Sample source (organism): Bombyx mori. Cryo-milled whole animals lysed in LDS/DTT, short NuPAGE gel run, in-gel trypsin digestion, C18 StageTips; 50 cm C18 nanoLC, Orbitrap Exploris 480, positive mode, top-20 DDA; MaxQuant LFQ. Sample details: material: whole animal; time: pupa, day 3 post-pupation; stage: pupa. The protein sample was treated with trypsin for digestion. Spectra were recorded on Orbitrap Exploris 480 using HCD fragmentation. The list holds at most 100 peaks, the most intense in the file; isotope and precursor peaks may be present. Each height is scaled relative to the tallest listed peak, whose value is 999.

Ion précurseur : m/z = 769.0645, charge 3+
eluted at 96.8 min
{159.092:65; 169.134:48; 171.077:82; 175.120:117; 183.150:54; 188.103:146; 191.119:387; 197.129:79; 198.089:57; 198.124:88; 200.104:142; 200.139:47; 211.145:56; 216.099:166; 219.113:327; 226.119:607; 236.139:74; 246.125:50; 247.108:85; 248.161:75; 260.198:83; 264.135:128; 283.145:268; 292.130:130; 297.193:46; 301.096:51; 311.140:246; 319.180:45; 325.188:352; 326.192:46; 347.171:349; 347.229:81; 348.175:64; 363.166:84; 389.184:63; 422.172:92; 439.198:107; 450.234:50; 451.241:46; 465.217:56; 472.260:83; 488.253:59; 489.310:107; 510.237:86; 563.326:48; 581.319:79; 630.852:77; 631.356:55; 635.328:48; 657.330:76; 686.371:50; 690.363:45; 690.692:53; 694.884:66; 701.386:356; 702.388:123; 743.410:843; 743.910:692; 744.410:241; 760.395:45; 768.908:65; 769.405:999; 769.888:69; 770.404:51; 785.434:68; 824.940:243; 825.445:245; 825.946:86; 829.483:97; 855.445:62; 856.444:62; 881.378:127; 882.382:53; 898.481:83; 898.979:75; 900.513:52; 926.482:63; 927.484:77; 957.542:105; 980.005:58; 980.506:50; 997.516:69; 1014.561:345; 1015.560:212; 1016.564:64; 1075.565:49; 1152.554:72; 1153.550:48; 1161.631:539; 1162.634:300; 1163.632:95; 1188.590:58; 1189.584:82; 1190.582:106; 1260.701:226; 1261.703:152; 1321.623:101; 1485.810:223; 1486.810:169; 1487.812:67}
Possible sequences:
1. FAQYFYPQVFGGAKPDAASLK | 99%
Mods: none
Error: +6.0 ppm
Share of listed intensity explained: 71%
Cleavages seen: 16 of 20
Observed mass: 2304.172 Da
Order not fixed by the main ion series: F1-A2, P15-D16, L20-K21
Annotated peaks: 743.41 is y15++, 743.91 is y15++ M+1, 226.12 is PQ internal, 1161.63 is y12+, 191.12 is a2+, 701.39 is y7+, 325.19 is PQV internal, 347.17 is b3+, 1014.56 is y11+, 219.11 is b2+, 1162.63 is y12+ M+1, 283.15 is YF-CO internal, 311.14 is YF internal, 825.45 is y16++ M+1, 824.94 is y16++, 744.41 is y15++ M+2, 1260.70 is y13+, 1485.81 is y15+, 1015.56 is y11+ M+1, 1486.81 is y15+ M+1, 1261.70 is y13+ M+1, 200.10 is AQ internal, 292.13 is QY internal, 264.14 is QY-CO internal, 702.39 is y7+ M+1, 439.20 is QYF internal, 489.31 is y5+, 957.54 is y10+, 829.48 is y8+, 1163.63 is y12+ M+2, 198.12 is PQ-CO internal, 825.95 is y16++ M+2, 510.24 is b4+, 363.17 is AQY internal, 472.26 is PQVF internal, 260.20 is y2+, 898.48 is y17++, 347.23 is y3+, 581.32 is y12++, 630.85 is y13++, 898.98 is y17++ M+1, 1487.81 is y15+ M+2, 694.88 is y14++, 348.18 is b3+ M+1, 1016.56 is y11+ M+2, 389.18 is YPQ internal, 488.25 is YPQV internal, 980.01 is y18++, 631.36 is y13++ M+1, 900.51 is y9+, 980.51 is y18++ M+1, 686.37 is y14-NH3++, 200.14 is AK internal, 297.19 is AKP internal, 326.19 is PQV internal M+1, 319.18 is a3+